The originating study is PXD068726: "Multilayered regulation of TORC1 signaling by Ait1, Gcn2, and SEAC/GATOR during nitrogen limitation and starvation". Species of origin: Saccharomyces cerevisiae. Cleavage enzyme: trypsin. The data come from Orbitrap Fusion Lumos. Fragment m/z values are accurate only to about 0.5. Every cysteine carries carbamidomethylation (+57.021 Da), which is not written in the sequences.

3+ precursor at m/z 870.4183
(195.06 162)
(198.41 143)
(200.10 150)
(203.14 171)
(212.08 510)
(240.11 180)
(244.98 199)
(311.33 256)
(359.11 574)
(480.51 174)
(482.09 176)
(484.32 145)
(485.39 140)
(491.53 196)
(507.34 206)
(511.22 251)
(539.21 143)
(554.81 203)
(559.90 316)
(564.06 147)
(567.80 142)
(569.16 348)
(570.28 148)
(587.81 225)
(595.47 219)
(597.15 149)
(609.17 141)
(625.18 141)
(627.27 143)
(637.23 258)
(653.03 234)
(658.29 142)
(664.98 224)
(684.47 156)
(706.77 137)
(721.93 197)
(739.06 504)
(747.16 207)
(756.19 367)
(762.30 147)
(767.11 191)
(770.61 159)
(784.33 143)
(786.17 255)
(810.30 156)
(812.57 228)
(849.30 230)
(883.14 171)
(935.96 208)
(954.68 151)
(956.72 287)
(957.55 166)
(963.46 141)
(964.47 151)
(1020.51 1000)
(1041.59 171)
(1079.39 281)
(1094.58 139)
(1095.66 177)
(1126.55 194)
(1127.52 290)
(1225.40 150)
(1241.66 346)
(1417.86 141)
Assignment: PNVLS[+79.9663]DDEELLNGLGSEIM[+15.9949]KPSR (prob. 99%)
Modified residues: phosphorylation on S5 and oxidation on M19; Chemical formula: C106H178N29O43PS; Theoretical neutral mass: 2608.2092 Da; Error: +9.2 ppm; Protein's organism: Saccharomyces cerevisiae; Measured neutral mass: 2608.233 Da
Peak assignments: 195.06 = b2-NH3, 212.08 = b2, 359.11 = y3, 511.22 = y14^3 or y9^2, 653.03 = y12^2, 739.06 = b13^2, 883.14 = b17-H3PO4^2, 963.46 = y8, 1020.51 = y9, 1079.39 = b9, 1094.58 = b10-H3PO4, 1417.86 = y13